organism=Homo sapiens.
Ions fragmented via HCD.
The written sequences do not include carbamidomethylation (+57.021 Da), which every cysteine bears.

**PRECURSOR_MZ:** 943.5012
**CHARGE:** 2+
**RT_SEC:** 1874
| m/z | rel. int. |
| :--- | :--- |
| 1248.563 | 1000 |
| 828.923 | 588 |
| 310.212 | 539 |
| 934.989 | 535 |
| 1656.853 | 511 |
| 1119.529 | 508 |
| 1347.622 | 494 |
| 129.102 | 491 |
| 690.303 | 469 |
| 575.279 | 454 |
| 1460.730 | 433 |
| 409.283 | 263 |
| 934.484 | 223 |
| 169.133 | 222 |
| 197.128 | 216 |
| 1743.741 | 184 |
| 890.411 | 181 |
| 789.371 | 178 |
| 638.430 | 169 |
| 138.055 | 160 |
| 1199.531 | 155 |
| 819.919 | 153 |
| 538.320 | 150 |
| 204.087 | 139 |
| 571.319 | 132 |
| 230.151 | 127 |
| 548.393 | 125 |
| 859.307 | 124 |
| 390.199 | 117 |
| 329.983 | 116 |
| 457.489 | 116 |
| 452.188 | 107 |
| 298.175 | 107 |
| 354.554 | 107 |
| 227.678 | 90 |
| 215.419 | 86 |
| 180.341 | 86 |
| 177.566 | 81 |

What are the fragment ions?
129.10: y(1)-H2O
169.13: int PV-CO
197.13: int PV
230.15: b(2)
298.18: int TPV
310.21: int PVL
390.20: y(3)
409.28: int PVLV
538.32: int PVLVE
575.28: y(5)
638.43: b(6)
690.30: y(6)
789.37: y(7)
819.92: y(15)-H2O(2+)
828.92: y(15)(2+)
890.41: y(8)
934.48: prec-H2O(2+)
934.99: prec-NH3(2+)
1119.53: y(10)
1248.56: y(11)
1347.62: y(12)
1460.73: y(13)
1656.85: y(15)

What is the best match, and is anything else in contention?
KTPVLVETQTVDNANEK
Confidence: 99%

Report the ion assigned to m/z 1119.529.
m/z 1119.529: y(10), the last 10 residues (TQTVDNANEK), charge 1+.

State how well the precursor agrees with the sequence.
m/z calculated: 943.4969. Resulting error: +4.5 ppm.

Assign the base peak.
Ion: y(11). m/z: 1248.563. Corresponds to the last 11 residues (ETQTVDNANEK), charge 1+.